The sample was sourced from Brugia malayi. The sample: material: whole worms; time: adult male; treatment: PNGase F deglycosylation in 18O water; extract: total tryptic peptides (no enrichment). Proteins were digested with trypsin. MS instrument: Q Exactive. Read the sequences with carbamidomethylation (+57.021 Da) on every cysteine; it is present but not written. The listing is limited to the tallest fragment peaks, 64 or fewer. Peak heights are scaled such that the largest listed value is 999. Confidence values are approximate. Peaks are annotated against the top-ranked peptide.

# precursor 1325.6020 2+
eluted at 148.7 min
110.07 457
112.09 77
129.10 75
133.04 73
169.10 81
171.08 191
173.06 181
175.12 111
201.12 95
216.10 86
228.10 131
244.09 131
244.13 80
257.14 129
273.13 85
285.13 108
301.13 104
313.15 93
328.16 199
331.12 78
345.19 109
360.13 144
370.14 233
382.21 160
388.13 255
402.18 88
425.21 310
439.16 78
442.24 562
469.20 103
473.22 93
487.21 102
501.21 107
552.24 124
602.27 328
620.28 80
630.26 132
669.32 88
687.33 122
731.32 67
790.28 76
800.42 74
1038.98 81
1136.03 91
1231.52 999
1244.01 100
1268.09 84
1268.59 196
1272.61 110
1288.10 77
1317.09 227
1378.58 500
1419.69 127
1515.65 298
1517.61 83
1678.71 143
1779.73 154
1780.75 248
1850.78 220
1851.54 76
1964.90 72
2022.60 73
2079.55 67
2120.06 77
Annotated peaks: y11 (1231.52); y4 (442.24); y12 (1378.58); imm H (110.07); y5 (602.27); y4-NH3 (425.21); y13 (1515.65); internal P[+15.9949]GGC (388.13); y15 M+1 (1780.75); b5-H2O (370.14); precursor-NH3 2+ (1317.09); y16 (1850.78); y3-NH3 (328.16); y24 2+ M+1 (1268.59); internal P[+15.9949]G (171.08); b2 (173.06); y15 (1779.73); y14 (1678.71); internal P[+15.9949]GGCIE (630.26); internal P[+15.9949]GG (228.10); b3 (244.09); internal HF-CO (257.14); b14 (1419.69); b8 (687.33); y1 (175.12); b13 (1272.61); y3 (345.19); internal HF (285.13); internal P[+15.9949]GGCI (501.21); internal YH (301.13); b6-H2O (469.20); b6 (487.21); internal SL (201.12); internal ATYH (473.22); b8-H2O (669.32); internal TYH (402.18); a3 (216.10); internal YH-CO (273.13); y24 2+ (1268.09); y18 2+ (1038.98); internal SGV (244.13); b4 (331.12); imm R-NH3 (112.09); b9 (800.42); imm C(cam) (133.04); y6 (731.32)
Assignment: DGASGVSLLATYHFP[+15.9949]GGCIECPP[+15.9949]GR
Reliability: 70%
Observed mass: 2649.189 Da